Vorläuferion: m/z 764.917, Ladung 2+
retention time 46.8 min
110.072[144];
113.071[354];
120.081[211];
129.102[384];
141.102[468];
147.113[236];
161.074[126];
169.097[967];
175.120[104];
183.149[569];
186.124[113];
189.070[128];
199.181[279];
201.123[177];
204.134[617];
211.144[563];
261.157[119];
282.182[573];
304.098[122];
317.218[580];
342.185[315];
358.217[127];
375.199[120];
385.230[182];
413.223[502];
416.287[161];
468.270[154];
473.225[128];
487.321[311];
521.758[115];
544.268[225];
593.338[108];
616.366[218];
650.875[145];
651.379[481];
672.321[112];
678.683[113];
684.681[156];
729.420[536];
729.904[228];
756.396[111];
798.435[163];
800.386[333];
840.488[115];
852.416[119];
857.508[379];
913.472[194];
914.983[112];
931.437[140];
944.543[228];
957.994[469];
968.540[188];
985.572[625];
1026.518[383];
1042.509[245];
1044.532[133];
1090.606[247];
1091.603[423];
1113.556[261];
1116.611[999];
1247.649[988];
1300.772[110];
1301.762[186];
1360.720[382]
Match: APIMMQQLEAVLGK (0.95)
Modifications: none; Formula: C67H117N17O19S2; Calculated monoisotopic mass: 1527.8153 Da; Matched intensity: 64%; Measured neutral mass: 1527.819 Da
Peak labels: 147.113 (y1+), 204.134 (y2+), 317.218 (y3+), 416.287 (y4+), 487.321 (y5+), 616.366 (y6+), 857.508 (y8+), 985.572 (y9+), 1116.611 (y10+), 1247.649 (y11+), 1360.720 (y12+), 169.097 (b2+), 282.182 (b3+), 413.223 (b4+), 544.268 (b5+), 672.321 (b6+), 800.386 (b7+), 913.472 (b8+), 1042.509 (b9+), 1113.556 (b10+), 129.102 (y1-H2O+), 186.124 (y2-H2O+), 840.488 (y8-NH3+), 968.540 (y9-NH3+), 141.102 (a2+), 385.230 (a4+), 756.396 (precursor-NH3++), 183.149 (int PI-CO), 211.144 (int PI), 342.185 (int PIM), 473.225 (int PIMM)

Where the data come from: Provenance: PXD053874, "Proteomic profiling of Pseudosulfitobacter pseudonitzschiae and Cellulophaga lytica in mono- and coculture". Organisms in this study: Cellulophaga lytica and Pseudosulfitobacter pseudonitzschiae. Enzyme used for proteolysis: trypsin. Instrument: Orbitrap Exploris 480, HCD.